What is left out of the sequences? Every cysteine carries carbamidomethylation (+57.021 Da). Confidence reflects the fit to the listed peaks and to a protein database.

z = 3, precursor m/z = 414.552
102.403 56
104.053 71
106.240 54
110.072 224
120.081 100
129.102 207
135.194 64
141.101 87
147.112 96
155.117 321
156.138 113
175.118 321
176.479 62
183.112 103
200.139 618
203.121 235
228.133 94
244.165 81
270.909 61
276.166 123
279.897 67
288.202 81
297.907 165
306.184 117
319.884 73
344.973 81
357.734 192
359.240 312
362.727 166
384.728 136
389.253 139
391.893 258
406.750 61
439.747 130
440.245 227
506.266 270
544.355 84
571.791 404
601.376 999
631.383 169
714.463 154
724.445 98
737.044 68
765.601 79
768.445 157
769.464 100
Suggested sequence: VMDQHK[GG]LTR (99%)
PTMs: a diglycine remnant of ubiquitin on K6
Formula: C51H88N18O16S
Monoisotopic mass: 1240.6346 Da
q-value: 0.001
From protein: Ezrin (EZR, P15311)
Taxon: Homo sapiens
Measured neutral mass: 1240.634 Da
Residues whose order the peaks leave open: D3-Q4
Peaks accounted for:
| m/z | ion |
|---|---|
| 104.053 | imm M |
| 110.072 | imm H |
| 175.118 | y1+ |
| 203.121 | a2+ |
| 276.166 | y2+ |
| 384.728 | y5++ |
| 389.253 | y3+ |
| 439.747 | y6-H2O++ |
| 440.245 | y6-NH3++ |
| 506.266 | y7++ |
| 571.791 | y8++ |
| 631.383 | y4+ |
| 768.445 | y5+ |

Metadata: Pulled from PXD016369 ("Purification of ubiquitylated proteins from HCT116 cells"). Sample origin: Homo sapiens. Conditions of this sample: strain: HCT116; material: cells; health: colon carcinoma; treatment: untreated; dose: 0 M; time: 0 min; extract: di-Gly peptide enrichment of TUBE-captured ubiquitylated proteins. Protein cleavage by trypsin. Source instrument: Q Exactive.